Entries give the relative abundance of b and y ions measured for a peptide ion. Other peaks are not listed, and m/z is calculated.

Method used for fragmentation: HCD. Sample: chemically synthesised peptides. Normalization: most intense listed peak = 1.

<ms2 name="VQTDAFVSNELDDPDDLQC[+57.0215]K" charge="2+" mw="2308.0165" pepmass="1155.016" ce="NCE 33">
<mzs>875.393 228.134 1548.648 548.286 307.143 663.313 990.420 1105.447 1218.531 662.314 1647.717 1347.573 435.202 761.383 329.182 1794.785 515.246</mzs>
<intensities>1.000 0.235 0.228 0.226 0.224 0.218 0.163 0.151 0.138 0.120 0.107 0.076 0.066 0.051 0.048 0.045 0.043</intensities>
<annotation>"y7" "b2" "y13" "y4" "y2" "y5" "y8" "y9" "y10" "b6" "y14" "y11" "y3" "b7" "b3" "y15" "b5"</annotation>
</ms2>

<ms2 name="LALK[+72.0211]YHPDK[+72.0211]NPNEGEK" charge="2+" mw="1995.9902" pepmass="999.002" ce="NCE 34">
<mzs>1199.554 673.315 798.451 1324.690 333.177 1336.613 498.329 987.474 185.128 1499.676 147.113 462.219 787.358 661.392 668.810 1102.501 298.213 1010.531 850.400 1210.647 906.942 1664.828 576.262 942.460 276.155 750.342 600.281 1535.785 1699.792</mzs>
<intensities>1.000 0.645 0.415 0.362 0.258 0.243 0.206 0.205 0.185 0.182 0.137 0.129 0.119 0.118 0.104 0.099 0.099 0.098 0.094 0.086 0.083 0.077 0.059 0.056 0.048 0.042 0.042 0.039 0.033</intensities>
<annotation>"y10" "y6" "b6" "b10" "y3" "y11" "b4" "y8" "b2" "y12" "y1" "y4" "y7" "b5" "y11(2+)" "y9" "b3" "b8" "y13(2+)" "b9" "y14(2+)" "b13" "y5" "y15(2+)" "y2" "y12(2+)" "y10(2+)" "b12" "y13"</annotation>
</ms2>

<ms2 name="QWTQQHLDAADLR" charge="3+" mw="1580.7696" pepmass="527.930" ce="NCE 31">
<mzs>288.203 660.331 634.323 545.304 773.415 175.119 315.145 910.474 455.741 474.267 403.230 1038.533 202.119 519.770 416.193 583.799 387.211 590.281 1166.591 809.369 727.363 647.794 461.730</mzs>
<intensities>1.000 0.238 0.235 0.187 0.179 0.135 0.079 0.058 0.056 0.050 0.045 0.042 0.027 0.026 0.021 0.021 0.013 0.013 0.007 0.006 0.004 0.004 0.002</intensities>
<annotation>"y2" "y6" "y11(2+)" "y5" "y7" "y1" "b2" "y8" "y8(2+)" "y4" "y3" "y9" "y3(2+)" "y9(2+)" "b3" "y10(2+)" "y7(2+)" "b10(2+)" "y10" "b6" "y12(2+)" "b11(2+)" "b7(2+)"</annotation>
</ms2>

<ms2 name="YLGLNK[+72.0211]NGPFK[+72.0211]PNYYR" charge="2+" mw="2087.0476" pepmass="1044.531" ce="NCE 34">
<mzs>712.341 1327.643 1213.600 175.119 334.176 1156.579 277.155 912.457 338.182 1527.759 1641.802 501.246 1059.526 1811.907 615.289 761.419 447.260 607.304</mzs>
<intensities>1.000 0.417 0.402 0.344 0.278 0.269 0.213 0.169 0.118 0.113 0.108 0.069 0.057 0.053 0.046 0.039 0.020 0.017</intensities>
<annotation>"y5" "y10" "y9" "y1" "b3" "y8" "b2" "y6" "y2" "y11" "y12" "y3" "y7" "y14" "y4" "b6" "b4" "y9(2+)"</annotation>
</ms2>

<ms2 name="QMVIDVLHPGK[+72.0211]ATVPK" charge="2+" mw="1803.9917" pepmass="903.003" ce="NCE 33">
<mzs>244.166 869.509 260.106 359.175 1006.568 147.113 1446.832 936.497 1119.652 1333.747 686.354 772.456 1561.841 781.424 587.286 1218.720 1290.688 560.330 343.234</mzs>
<intensities>1.000 0.693 0.375 0.366 0.239 0.227 0.205 0.190 0.179 0.175 0.146 0.095 0.092 0.089 0.080 0.069 0.065 0.057 0.052</intensities>
<annotation>"y2" "y8" "b2" "b3" "y9" "y1" "y13" "b8" "y10" "y12" "b6" "y7" "b14" "b14(2+)" "b5" "y11" "b11" "y10(2+)" "y3"</annotation>
</ms2>

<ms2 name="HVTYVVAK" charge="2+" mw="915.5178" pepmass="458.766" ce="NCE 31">
<mzs>237.135 147.113 218.150 600.314 680.398 338.182 779.466 699.382 317.218 501.246 416.287 770.420 579.350 350.195 385.713 300.661</mzs>
<intensities>1.000 0.951 0.890 0.808 0.797 0.628 0.506 0.373 0.321 0.314 0.147 0.139 0.086 0.069 0.039 0.009</intensities>
<annotation>"b2" "y1" "y2" "b5" "y6" "b3" "y7" "b6" "y3" "b4" "y4" "b7" "y5" "b6(2+)" "b7(2+)" "b5(2+)"</annotation>
</ms2>

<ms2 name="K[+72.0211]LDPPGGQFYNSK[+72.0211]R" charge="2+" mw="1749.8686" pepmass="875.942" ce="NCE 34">
<mzs>661.828 1322.649 1225.596 429.234 613.302 1128.543 175.119 314.207 886.442 739.373 1071.522 576.310 1437.676 1014.500 462.267 375.235</mzs>
<intensities>1.000 0.735 0.457 0.301 0.232 0.214 0.157 0.127 0.123 0.105 0.083 0.078 0.057 0.056 0.052 0.014</intensities>
<annotation>"y11(2+)" "y11" "y10" "b3" "y10(2+)" "y9" "y1" "b2" "y6" "y5" "y8" "y4" "y12" "y7" "y3" "y2"</annotation>
</ms2>

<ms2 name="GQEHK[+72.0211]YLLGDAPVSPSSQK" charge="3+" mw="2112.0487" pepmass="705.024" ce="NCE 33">
<mzs>829.441 633.320 928.452 546.288 415.224 815.368 732.389 1072.527 362.203 900.479 652.305 186.087 1284.622 1041.536 147.113 1213.585 1015.505 464.730 1098.558 408.188 831.441 452.189 521.272 607.296 449.235 275.171 1185.611 181.605 549.783 593.309 273.648</mzs>
<intensities>1.000 0.693 0.619 0.542 0.386 0.365 0.238 0.214 0.206 0.189 0.186 0.185 0.182 0.148 0.144 0.143 0.085 0.085 0.057 0.045 0.043 0.042 0.038 0.038 0.037 0.034 0.034 0.024 0.016 0.016 0.016</intensities>
<annotation>"y8" "y6" "b7" "y5" "y8(2+)" "b6" "y7" "y11" "y3" "y9" "b5" "b2" "b11" "b8" "y1" "b10" "y10" "b7(2+)" "b9" "b6(2+)" "y15(2+)" "b4" "b8(2+)" "b10(2+)" "y4" "y2" "y12" "y3(2+)" "b9(2+)" "y12(2+)" "y5(2+)"</annotation>
</ms2>

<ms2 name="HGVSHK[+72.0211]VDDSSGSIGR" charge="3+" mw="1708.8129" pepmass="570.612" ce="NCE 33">
<mzs>359.685 893.396 992.464 663.342 778.369 518.247 576.310 466.733 409.219 489.278 524.246 786.884 1192.580 195.088 718.363 381.188 294.156 567.762 665.323 175.119 432.257 232.140 708.839 345.224 817.432 259.627 758.374 596.794 1047.485 611.278 932.458 683.305 639.789 1134.517 739.847 1329.639 1416.671 1365.603 288.659</mzs>
<intensities>1.000 0.977 0.584 0.506 0.424 0.315 0.283 0.245 0.228 0.212 0.212 0.174 0.147 0.131 0.119 0.109 0.077 0.070 0.067 0.057 0.054 0.051 0.037 0.036 0.035 0.035 0.022 0.020 0.018 0.014 0.014 0.012 0.010 0.007 0.006 0.005 0.005 0.004 0.004</intensities>
<annotation>"b6(2+)" "y9" "y10" "y7" "y8" "b5" "y6" "b8(2+)" "b7(2+)" "y5" "b9(2+)" "y15(2+)" "y11" "b2" "b6" "b4" "b3" "b10(2+)" "y12(2+)" "y1" "y4" "y2" "y13(2+)" "y3" "b7" "b5(2+)" "y14(2+)" "y11(2+)" "b9" "b11(2+)" "b8" "b13(2+)" "b12(2+)" "b10" "b14(2+)" "y12" "y13" "b13" "y6(2+)"</annotation>
</ms2>

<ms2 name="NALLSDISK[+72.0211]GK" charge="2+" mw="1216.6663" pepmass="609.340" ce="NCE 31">
<mzs>147.113 299.171 806.425 186.087 919.509 491.282 204.134 404.250 604.366 719.393 1032.594 412.255 360.200 499.287 552.319 1103.631 814.430</mzs>
<intensities>1.000 0.720 0.572 0.550 0.444 0.403 0.183 0.162 0.134 0.102 0.090 0.069 0.026 0.021 0.017 0.008 0.005</intensities>
<annotation>"y1" "b3" "y7" "b2" "y8" "y4" "y2" "y3" "y5" "y6" "y9" "b4" "y6(2+)" "b5" "y10(2+)" "y10" "b8"</annotation>
</ms2>

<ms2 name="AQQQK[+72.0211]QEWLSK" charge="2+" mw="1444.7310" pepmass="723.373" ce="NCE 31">
<mzs>234.145 200.103 147.113 533.308 990.525 1246.643 347.229 662.351 790.409 1118.584 328.162 456.220 656.336 495.766 623.825 913.437 606.804 1212.601 395.708 650.320 559.796 687.854 550.262 1099.517</mzs>
<intensities>1.000 0.923 0.484 0.465 0.459 0.438 0.436 0.350 0.301 0.297 0.258 0.159 0.128 0.095 0.083 0.066 0.053 0.048 0.028 0.019 0.018 0.017 0.010 0.005</intensities>
<annotation>"y2" "b2" "y1" "y4" "y7" "y9" "y3" "y5" "y6" "y8" "b3" "b4" "b5" "y7(2+)" "y9(2+)" "b7" "b9(2+)" "b9" "y6(2+)" "b10(2+)" "y8(2+)" "y10(2+)" "b8(2+)" "b8"</annotation>
</ms2>